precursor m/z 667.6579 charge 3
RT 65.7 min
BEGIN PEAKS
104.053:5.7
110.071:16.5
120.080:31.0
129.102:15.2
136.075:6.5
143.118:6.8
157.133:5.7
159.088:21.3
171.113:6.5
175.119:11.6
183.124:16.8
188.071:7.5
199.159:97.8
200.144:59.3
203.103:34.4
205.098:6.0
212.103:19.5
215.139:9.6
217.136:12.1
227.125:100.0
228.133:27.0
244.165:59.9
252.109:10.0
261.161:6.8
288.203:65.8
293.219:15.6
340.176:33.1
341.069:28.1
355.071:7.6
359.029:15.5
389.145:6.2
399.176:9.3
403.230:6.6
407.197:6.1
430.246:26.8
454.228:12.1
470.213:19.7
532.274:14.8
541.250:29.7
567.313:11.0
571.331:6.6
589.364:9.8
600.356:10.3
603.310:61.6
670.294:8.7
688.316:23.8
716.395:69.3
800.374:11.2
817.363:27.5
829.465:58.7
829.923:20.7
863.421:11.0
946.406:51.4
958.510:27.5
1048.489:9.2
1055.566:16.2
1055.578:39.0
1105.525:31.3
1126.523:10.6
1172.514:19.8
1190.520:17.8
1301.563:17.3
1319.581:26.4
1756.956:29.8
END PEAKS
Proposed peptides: {"GGHFAAFEEPELLAEDIR": 0.90}
PTMs: none
Formula: C90H133N23O29
Monoisotopic mass: 1999.9640 Da
Matched intensity: 39%
Identified fragments:
175.119: y1
288.203: y2
403.230: y3
532.274: y4
603.310: y5
716.395: y6
829.465: y7
958.510: y8
1055.578: y9
252.109: b3
399.176: b4
470.213: b5
541.250: b6
688.316: b7
817.363: b8
946.406: b9
1172.514: b11
110.071: imm. H
120.080: imm. F

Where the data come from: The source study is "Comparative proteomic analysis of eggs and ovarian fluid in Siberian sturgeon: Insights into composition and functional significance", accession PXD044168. The sample comes from Acipenser baerii. Proteolytic enzyme: trypsin. Analysis was carried out on Orbitrap Exploris 480.